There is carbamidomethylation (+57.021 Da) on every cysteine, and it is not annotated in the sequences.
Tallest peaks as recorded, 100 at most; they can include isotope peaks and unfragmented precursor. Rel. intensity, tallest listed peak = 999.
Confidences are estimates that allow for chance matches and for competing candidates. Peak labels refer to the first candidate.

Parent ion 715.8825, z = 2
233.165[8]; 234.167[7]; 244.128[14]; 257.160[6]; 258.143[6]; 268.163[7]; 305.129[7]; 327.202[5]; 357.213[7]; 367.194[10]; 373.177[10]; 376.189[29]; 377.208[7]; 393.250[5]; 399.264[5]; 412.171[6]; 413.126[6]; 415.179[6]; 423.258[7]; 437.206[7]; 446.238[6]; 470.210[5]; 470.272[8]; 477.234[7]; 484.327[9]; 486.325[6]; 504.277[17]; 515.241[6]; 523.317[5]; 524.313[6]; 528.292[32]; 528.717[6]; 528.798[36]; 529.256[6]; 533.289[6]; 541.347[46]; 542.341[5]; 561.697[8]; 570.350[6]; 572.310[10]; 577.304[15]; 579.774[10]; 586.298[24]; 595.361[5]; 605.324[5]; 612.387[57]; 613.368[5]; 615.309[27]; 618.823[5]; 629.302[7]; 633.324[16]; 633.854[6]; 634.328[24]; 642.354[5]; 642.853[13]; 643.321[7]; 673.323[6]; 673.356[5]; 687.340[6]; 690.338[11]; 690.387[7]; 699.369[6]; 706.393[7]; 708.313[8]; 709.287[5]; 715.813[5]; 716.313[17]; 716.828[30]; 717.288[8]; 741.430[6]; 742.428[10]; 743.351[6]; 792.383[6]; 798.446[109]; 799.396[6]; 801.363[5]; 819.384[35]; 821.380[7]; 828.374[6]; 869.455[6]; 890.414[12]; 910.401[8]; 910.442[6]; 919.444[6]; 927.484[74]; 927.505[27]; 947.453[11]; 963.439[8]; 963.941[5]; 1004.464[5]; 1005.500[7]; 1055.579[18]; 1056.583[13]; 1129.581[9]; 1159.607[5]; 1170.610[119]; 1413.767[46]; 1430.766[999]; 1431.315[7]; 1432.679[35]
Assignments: 233.165 a2 | 257.160 y2-17 | 268.163 internal GPI | 357.213 internal LDK | 376.189 b3 | 437.206 b8-17^2 | 484.327 y4 | 504.277 b4 | 524.313 y5-17 | 528.292 y10^2 | 528.798 y10^2+i | 541.347 y5 | 577.304 y11-17^2 | 595.361 y6-17 | 605.324 a5 | 612.387 y6 | 615.309 b5-18 | 633.324 b5 | 642.354 y12^2 | 673.323 b6-17 | 690.338 b6 | 741.430 y7 | 798.446 y8 | 801.363 b7-18 | 819.384 b7 | 890.414 b8 | 910.442 y9-17 | 919.444 a9 | 927.484 y9 | 947.453 b9 | 1055.579 y10 | 1056.583 y10+i | 1170.610 y11 | 1430.766 precursor
Proposed peptide: FLDKEGEAGPIVR
Confidence in the match: 99%
Mods: none; Calculated mass: 1429.7565 Da; Protein match: Acetyl ornithine aminotransferase (CCNA_03233, A0A0H3CBV1); Order not fixed by the main ion series: P10-R13

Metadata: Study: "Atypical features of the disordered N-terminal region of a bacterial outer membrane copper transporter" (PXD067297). The sample material stems from Caulobacter vibrioides NA1000. Sample details: strain: NA1000; medium: PYE. Digestion enzyme: trypsin. The mass spectrometer used for acquisition was timsTOF Pro.